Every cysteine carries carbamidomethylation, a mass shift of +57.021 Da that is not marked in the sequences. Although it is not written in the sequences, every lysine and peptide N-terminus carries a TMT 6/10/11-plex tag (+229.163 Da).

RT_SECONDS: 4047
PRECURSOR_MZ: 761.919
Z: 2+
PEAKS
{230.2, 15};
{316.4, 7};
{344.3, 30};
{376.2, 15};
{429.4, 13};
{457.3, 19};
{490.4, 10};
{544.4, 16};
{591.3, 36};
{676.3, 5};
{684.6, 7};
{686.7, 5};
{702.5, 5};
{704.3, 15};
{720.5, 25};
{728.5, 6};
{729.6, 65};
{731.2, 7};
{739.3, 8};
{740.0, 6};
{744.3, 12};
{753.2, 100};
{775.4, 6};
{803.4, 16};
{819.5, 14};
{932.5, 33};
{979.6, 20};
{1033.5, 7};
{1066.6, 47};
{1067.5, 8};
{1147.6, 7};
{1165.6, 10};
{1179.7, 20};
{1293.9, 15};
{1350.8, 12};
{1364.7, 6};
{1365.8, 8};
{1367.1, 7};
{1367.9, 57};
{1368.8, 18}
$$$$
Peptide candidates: {"NLSCVETNK": 0.99}
Formula: C58[13C]8H113N15[15N]2O21S
Calculated monoisotopic mass: 1521.8227 Da
Matched intensity: 63%
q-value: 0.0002
Organism: Paratrimastix pyriformis
Residues whose order the peaks leave open: none
Interpreted peaks: precursor-18^2 at 753.2; y7 at 1066.6; y3 at 591.3; b6 at 932.5; b1 at 344.3; y4 at 720.5; y6 at 979.6; y8 at 1179.7; b2 at 457.3; b3 at 544.4; b5 at 803.4; y1 at 376.2; b4 at 704.3; y5 at 819.5; a2 at 429.4; y2 at 490.4; y7 13C at 1067.5; b7 at 1033.5; b8 at 1147.6; a1 at 316.4; a5 at 775.4; y4-18 at 702.5

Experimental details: The biological material was derived from Paratrimastix pyriformis. Recorded for this sample: material: cells; tmt channels: differential centrifugation subcellular fractions (LOPIT). Digestion protease: trypsin. Acquisition details: instrument Orbitrap Fusion, fragmentation CID. Expect fragment mass errors of up to 0.5 m/z.